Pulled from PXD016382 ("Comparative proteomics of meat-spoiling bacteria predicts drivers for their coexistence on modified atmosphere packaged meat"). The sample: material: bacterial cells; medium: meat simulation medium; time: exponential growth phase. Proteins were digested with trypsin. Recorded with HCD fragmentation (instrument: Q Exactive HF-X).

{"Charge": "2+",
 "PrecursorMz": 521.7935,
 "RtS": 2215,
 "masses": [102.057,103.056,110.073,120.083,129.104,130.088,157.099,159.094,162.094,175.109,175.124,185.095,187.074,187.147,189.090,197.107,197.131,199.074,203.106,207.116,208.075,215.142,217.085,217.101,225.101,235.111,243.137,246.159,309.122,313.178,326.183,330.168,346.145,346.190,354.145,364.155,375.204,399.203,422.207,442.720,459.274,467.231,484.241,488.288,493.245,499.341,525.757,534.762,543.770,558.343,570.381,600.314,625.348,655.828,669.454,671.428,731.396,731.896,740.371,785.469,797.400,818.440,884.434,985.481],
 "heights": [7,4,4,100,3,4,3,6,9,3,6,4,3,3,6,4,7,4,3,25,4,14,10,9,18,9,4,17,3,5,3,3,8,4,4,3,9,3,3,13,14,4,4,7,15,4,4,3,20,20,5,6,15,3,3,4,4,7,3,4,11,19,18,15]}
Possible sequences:
1. EGANIVLNGR (fairly high)
Elemental formula: C43H75N15O15
Calculated mass: 1041.5567 Da
Error: +15.1 ppm
Matched intensity: 13%
Taxon: Carnobacterium maltaromaticum
Precursor neutral mass: 1041.572 Da
Order not fixed by the main ion series: E1-G2, N8-G9
Annotation:
558.343: y5
459.274: y4
102.057: a1
175.124: y1
671.428: y6
467.231: b5-H2O
354.145: b4-H2O
785.469: y7
346.190: y3
187.074: b2